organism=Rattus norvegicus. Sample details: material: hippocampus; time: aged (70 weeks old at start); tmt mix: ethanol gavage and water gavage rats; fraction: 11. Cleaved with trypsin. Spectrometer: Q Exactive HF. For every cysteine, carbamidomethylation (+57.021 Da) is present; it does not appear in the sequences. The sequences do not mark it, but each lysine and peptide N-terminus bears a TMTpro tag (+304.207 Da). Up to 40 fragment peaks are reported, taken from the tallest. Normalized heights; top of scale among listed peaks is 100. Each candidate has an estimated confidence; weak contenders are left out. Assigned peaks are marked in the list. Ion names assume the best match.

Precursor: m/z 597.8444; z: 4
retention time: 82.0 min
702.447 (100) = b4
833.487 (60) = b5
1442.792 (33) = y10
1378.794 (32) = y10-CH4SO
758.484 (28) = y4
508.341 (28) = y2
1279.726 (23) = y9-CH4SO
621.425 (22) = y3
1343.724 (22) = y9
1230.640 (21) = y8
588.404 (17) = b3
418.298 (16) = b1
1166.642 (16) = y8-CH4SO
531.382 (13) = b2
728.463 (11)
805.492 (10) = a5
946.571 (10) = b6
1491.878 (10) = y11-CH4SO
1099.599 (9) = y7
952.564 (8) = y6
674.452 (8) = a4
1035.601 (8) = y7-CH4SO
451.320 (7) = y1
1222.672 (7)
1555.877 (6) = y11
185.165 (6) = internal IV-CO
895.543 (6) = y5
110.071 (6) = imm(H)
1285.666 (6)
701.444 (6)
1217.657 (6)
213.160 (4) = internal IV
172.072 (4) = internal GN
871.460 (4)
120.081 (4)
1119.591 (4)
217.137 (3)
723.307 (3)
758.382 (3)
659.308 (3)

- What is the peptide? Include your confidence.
  - LLGNMIVIMM[Oxidation]GHHLGK	0.95